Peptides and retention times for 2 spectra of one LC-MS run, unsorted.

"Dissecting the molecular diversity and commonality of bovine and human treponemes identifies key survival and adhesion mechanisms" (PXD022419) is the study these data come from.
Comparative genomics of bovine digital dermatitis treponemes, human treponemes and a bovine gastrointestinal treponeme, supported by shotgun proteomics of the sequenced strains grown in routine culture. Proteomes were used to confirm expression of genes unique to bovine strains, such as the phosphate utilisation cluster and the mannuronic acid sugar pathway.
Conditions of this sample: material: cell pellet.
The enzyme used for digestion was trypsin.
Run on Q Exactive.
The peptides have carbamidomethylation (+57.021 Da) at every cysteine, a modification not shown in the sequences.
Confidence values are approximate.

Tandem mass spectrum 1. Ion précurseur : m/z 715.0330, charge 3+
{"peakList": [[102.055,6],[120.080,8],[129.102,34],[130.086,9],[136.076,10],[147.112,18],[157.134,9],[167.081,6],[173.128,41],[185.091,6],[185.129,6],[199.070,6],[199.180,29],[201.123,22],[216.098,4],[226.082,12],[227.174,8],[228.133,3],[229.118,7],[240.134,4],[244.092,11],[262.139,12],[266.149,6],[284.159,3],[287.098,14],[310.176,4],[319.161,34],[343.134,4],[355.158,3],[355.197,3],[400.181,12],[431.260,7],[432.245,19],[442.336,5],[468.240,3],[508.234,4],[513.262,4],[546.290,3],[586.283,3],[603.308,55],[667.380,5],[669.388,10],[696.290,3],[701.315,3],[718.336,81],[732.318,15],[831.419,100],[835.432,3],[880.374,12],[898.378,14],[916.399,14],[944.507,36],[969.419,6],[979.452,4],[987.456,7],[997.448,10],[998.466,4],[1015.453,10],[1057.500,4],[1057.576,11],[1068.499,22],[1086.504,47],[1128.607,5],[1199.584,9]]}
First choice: ENSGSKEPSVALIIN[Deamidated]GNLGDK
Certainty: very strong
Identified fragments: [(102.055, "a(1)"), (129.102, "y(1)-H2O"), (130.086, "y(1)-NH3"), (147.112, "y(1)"), (157.134, "int(AL-CO)"), (167.081, "int(PS-H2O)"), (185.091, "int(PS)"), (185.129, "int(AL)"), (199.180, "int(LI-CO)"), (201.123, "int(IN[Deamidated]-CO)"), (216.098, "a(2)"), (226.082, "b(2)-H2O"), (227.174, "int(LI)"), (228.133, "int(NL)"), (229.118, "int(IN[Deamidated])"), (244.092, "b(2)"), (262.139, "y(2)"), (266.149, "int(PSV-H2O)"), (284.159, "int(PSV)"), (287.098, "int(N[Deamidated]GN)"), (319.161, "y(3)"), (355.197, "int(KEP)"), (400.181, "int(IN[Deamidated]GN)"), (432.245, "y(4)"), (508.234, "b(10)²⁺"), (546.290, "y(5)"), (586.283, "y(6)-NH3"), (603.308, "y(6)"), (701.315, "y(7)-NH3"), (718.336, "y(7)"), (732.318, "b(7)"), (831.419, "y(8)"), (898.378, "b(9)-H2O"), (916.399, "b(9)"), (944.507, "y(9)"), (997.448, "b(10)-H2O"), (1057.576, "y(10)"), (1068.499, "b(11)-H2O"), (1086.504, "b(11)"), (1199.584, "b(12)")]
Recorded at 57.1 min

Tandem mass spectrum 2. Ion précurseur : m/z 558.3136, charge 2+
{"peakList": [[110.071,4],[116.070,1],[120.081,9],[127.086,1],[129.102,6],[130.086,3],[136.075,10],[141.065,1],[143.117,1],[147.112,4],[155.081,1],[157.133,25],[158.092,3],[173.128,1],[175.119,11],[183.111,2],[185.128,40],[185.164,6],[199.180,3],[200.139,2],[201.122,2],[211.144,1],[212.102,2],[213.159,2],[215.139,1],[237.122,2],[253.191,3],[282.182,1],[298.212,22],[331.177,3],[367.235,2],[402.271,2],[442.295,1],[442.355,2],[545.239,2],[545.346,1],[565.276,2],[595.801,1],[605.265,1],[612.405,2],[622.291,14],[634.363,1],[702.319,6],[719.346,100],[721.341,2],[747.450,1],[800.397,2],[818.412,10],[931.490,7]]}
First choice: AIIVPGGFGER
Certainty: very strong
Identified fragments: [(120.081, "immonium F"), (127.086, "int(PG-CO)"), (155.081, "int(PG)"), (157.133, "a(2)"), (158.092, "y(1)-NH3"), (175.119, "y(1)"), (185.128, "b(2)"), (185.164, "int(IV-CO)"), (212.102, "int(PGG)"), (213.159, "int(IV)"), (298.212, "b(3)"), (367.235, "int(IVPG)"), (565.276, "y(5)"), (605.265, "y(6)-NH3"), (622.291, "y(6)"), (702.319, "y(7)-NH3"), (719.346, "y(7)"), (800.397, "y(8)-H2O"), (818.412, "y(8)"), (931.490, "y(9)")]
Recorded at 52.9 min